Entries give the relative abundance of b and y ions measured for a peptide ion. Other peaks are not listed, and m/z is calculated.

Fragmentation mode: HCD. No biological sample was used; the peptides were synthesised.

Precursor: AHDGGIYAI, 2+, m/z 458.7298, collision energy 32
132.102, 98 y1
203.139, 49 y2
209.103, 40 b2
324.130, 6 b3
366.202, 3 y3
381.152, 3 b4
438.173, 21 b5
551.257, 100 b6
714.321, 81 b7
785.358, 39 b8

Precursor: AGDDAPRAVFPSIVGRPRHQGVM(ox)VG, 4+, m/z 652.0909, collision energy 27
129.066, 18 b2
175.108, 17 y2
244.093, 13 b3
359.120, 9 b4
377.678, 11 b8++
427.212, 11 b9++
430.157, 8 b5
500.746, 7 b10++
535.960, 44 y15+++
549.272, 4 b11++
605.317, 9 y11++
654.851, 12 y12++
711.393, 11 y13++
726.069, 33 y20+++
729.051, 8 b21+++
749.748, 22 y21+++
754.348, 10 b8
754.909, 30 y14++
762.073, 20 b22+++
788.090, 41 y22+++
803.436, 100 y15++
805.426, 16 b16++
811.085, 83 b23+++
826.432, 56 y23+++
845.440, 82 y24+++
853.416, 36 b9
876.970, 18 y16++
1000.485, 38 b10

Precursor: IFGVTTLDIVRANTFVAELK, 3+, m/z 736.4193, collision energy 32
147.113, 12 y1
260.197, 22 y2
261.160, 33 b2
318.181, 34 b3
417.250, 3 b4
460.277, 12 y4
559.345, 4 y5
619.345, 1 b6
624.359, 1 y11++
680.901, 8 y12++
706.413, 1 y6
738.414, 7 y13++
794.956, 9 y14++
845.480, 17 y15++
874.491, 2 b16++
896.004, 60 y16++
945.538, 9 y17++
974.049, 99 y18++
974.531, 100 b18++
992.541, 1 y9
1047.583, 26 y19++
1247.711, 1 y11
1475.822, 1 y13

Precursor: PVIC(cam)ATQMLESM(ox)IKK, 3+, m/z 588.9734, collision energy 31
147.113, 44 y1
197.128, 72 b2
268.167, 5 y4++
275.208, 19 y2
310.213, 20 b3
376.205, 5 y6++
388.292, 5 y3
432.747, 13 y7++
470.243, 32 b4
498.267, 4 y8++
541.280, 36 b5
562.296, 7 y9++
622.359, 57 y5
642.328, 24 b6
648.339, 9 y11++
728.354, 54 y12++
751.402, 100 y6
770.387, 71 b7
784.896, 57 y13++
834.430, 28 y14++
864.486, 79 y7
901.427, 32 b8
995.526, 61 y8
1123.585, 17 y9
1224.633, 6 y10
1295.670, 7 y11

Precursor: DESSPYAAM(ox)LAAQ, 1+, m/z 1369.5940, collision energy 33
147.076, 8 y1
218.114, 6 y2
245.077, 24 b2
289.151, 7 y3
332.109, 12 b3
402.235, 10 y4
419.141, 15 b4
516.194, 19 b5
549.270, 21 y5
620.307, 7 y6
679.257, 26 b6
750.294, 62 b7
821.331, 100 b8
951.460, 26 y9
968.367, 71 b9
1081.451, 31 b10
1152.488, 23 b11
1223.525, 9 b12

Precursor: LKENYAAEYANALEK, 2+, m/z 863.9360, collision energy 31
147.113, 24 y1
242.186, 51 b2
276.155, 29 y2
371.229, 32 b3
389.239, 20 y3
460.277, 20 y4
485.272, 7 b4
574.320, 28 y5
634.301, 7 b11++
645.357, 30 y6
648.335, 15 b5
669.820, 12 b12++
719.372, 14 b6
790.409, 13 b7
807.394, 39 y14++
808.420, 44 y7
919.452, 16 b8
937.463, 32 y8
1008.500, 73 y9
1079.537, 100 y10
1082.515, 10 b9
1153.552, 10 b10
1242.600, 34 y11
1267.595, 5 b11
1338.632, 12 b12
1356.643, 37 y12
1451.717, 8 b13
1485.686, 45 y13